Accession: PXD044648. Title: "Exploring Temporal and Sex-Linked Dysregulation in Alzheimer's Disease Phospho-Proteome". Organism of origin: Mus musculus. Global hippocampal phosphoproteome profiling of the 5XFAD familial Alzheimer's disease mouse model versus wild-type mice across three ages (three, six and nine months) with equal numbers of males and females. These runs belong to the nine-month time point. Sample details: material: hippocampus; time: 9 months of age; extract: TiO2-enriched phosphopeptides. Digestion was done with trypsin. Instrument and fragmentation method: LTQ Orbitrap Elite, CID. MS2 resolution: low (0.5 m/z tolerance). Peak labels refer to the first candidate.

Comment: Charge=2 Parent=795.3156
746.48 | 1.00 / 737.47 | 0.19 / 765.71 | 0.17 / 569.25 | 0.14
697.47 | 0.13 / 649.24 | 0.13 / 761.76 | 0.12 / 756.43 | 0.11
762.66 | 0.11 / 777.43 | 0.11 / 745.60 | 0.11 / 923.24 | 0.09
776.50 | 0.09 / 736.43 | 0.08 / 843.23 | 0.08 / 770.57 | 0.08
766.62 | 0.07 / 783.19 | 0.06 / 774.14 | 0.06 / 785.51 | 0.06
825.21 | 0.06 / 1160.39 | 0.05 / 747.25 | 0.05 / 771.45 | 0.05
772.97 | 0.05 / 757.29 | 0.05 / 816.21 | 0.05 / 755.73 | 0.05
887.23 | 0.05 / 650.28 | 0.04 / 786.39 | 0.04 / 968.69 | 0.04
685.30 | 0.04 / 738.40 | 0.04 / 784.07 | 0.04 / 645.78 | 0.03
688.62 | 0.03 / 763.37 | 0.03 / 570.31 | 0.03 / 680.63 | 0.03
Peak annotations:
649.24: y5
816.21: y6 +S[+79.9663]
887.23: y7 +A
1160.39: y10 +GSE
774.14: b9
685.30: b8-H2O
756.43: b9-H2O
843.23: b10-H3PO4
923.24: b10-H2O
746.48: precursor-H3PO4(2+)
650.28: y5+i
757.29: b9-H2O+i
ID: ASAAEGSEAS[+79.9663]PPS[+79.9663]LR - fair; or ASAAEGS[+79.9663]EAS[+79.9663]PPSLR - speculative
The doubt is over which residue is modified.
Taxon: Mus musculus